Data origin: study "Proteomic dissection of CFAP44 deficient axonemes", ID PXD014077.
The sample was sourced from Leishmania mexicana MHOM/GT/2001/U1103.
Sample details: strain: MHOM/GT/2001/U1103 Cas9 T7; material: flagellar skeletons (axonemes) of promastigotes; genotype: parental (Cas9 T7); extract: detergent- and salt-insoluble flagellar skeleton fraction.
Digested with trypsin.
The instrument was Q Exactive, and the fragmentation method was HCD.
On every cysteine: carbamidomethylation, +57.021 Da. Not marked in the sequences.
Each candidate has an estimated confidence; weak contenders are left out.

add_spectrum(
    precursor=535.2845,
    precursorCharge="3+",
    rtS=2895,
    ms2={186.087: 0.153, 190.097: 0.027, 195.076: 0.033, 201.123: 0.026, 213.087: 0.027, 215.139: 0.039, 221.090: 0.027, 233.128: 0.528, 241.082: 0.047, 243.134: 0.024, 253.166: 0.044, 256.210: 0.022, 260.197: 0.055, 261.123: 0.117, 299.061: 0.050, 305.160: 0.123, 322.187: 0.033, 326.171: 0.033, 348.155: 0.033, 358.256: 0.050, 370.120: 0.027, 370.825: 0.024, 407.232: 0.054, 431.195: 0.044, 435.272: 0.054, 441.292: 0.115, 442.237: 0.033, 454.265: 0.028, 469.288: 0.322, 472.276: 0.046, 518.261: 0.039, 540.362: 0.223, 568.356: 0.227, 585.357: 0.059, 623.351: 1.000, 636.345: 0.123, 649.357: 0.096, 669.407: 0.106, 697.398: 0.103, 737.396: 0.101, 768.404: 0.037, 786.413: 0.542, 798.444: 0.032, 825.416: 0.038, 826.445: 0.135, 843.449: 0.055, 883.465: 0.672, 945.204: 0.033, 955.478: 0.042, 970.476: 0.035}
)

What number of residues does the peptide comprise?
A total of 13 residues.

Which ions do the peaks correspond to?
260.197 = y_2 +LK; 407.232 = y_3 +M(ox); 649.357 = y_5 +LE; 469.288 = b_4; 568.356 = b_5 +V; 697.398 = b_6 +E; 826.445 = b_7 +E; 955.478 = b_8 +E; 472.276 = y_4-CH4SO; 518.261 = y_4-H2O; 585.357 = y_5-CH4SO; 843.449 = y_7-CH4SO; 253.166 = b_2-NH3; 441.292 = a_4; 540.362 = a_5; 669.407 = a_6; 798.444 = a_7

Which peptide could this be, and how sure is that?
LRAQVEEELEM(ox)LK (very strong, 99%)